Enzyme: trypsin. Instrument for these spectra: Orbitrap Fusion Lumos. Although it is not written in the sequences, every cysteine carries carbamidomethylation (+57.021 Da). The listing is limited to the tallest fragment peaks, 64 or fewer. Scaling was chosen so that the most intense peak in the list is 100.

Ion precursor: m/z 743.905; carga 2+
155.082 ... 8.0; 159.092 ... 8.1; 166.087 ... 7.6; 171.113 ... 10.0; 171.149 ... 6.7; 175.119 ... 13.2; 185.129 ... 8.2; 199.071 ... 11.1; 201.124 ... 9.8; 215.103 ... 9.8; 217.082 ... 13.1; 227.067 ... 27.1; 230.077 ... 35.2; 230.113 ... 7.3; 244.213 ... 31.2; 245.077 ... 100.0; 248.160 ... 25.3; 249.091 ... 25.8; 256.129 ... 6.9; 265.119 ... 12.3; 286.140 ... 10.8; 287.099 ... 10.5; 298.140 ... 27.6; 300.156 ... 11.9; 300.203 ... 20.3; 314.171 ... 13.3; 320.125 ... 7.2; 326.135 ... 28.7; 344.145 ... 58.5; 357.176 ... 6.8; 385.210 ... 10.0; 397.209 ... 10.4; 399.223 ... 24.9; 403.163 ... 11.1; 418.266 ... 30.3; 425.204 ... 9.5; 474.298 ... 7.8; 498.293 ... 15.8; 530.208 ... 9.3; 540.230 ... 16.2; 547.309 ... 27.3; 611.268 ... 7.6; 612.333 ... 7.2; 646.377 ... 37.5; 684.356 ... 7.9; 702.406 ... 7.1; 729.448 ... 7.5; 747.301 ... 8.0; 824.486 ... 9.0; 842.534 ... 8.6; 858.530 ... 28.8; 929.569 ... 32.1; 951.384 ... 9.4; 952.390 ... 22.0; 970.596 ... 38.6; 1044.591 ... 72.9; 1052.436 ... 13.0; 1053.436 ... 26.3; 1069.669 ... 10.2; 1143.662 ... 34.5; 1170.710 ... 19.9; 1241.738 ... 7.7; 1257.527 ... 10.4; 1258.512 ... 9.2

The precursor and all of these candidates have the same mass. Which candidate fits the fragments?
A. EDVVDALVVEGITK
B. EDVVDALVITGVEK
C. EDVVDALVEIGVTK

Candidate A, EDVVDALVVEGITK. b and y ions that find a matching peak: 10 for A, 7 for B and 8 for C.

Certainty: 0.99
Interpreted peaks:
y2 248.16
y4 418.27
y5 547.31
y6 646.38
y8 858.53
y9 929.57
y10 1044.59
y11 1143.66
b2 245.08
b3 344.15
b2-H2O 227.07
b3-H2O 326.14
b4-H2O 425.20
b5-H2O 540.23
b6-H2O 611.27
a2 217.08
GI internal 171.11
AL internal 185.13
DV internal 215.10
VDA internal 286.14
DAL internal 300.16
DVV internal 314.17
VVDA internal 385.21
VDAL internal 399.22